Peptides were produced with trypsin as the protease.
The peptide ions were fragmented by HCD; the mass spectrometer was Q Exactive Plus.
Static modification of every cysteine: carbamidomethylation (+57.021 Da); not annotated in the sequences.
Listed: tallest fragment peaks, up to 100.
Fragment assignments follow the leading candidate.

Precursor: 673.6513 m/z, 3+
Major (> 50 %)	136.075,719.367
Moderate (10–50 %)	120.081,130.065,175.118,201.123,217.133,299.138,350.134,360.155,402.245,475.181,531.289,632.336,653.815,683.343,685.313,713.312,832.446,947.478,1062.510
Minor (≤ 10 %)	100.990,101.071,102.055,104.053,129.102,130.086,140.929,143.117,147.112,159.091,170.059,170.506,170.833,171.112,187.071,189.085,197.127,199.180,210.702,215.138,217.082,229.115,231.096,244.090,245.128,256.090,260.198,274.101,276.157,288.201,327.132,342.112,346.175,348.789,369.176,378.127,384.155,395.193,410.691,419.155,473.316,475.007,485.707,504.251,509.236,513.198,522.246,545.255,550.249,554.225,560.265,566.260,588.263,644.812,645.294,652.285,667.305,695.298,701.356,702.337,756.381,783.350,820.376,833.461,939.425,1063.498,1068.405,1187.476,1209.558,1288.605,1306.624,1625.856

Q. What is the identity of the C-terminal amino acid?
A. R (arginine).

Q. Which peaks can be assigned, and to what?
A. 175.118 is y1 +R; 288.201 is y2 +L; 402.245 is y3 +N; 531.289 is y4 +E; 632.336 is y5 +T; 719.367 is y6 +S; 832.446 is y7 +L; 947.478 is y8 +D; 1062.510 is y9 +D; 1306.624 is y11 +PF; 653.815 is y11++; 327.132 is b2 +YY; 384.155 is b3 +G; 513.198 is b4 +E; 713.312 is b6 +SL; 1187.476 is b10; 701.356 is y6-H2O; 702.337 is y6-NH3; 1288.605 is y11-H2O; 644.812 is y11-H2O++; 695.298 is b6-H2O; 939.425 is b8-H2O; 299.138 is a2; 685.313 is a6; 187.071 is internal GE; 189.085 is internal ST; 201.123 is internal SL; 217.082 is internal ES; 217.133 is internal PF-CO; 231.096 is internal TE; 244.090 is internal EN; 245.128 is internal PF; 256.090 is internal GES-H2O; 274.101 is internal GES; 350.134 is internal YGE; 360.155 is internal PFD; 378.127 is internal FDD; 475.181 is internal PFDD; 588.263 is internal PFDDL; 102.055 is E immonium; 120.081 is F immonium; 136.075 is Y immonium

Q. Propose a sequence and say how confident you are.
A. YYGESLPFDDLSTENLR - very strong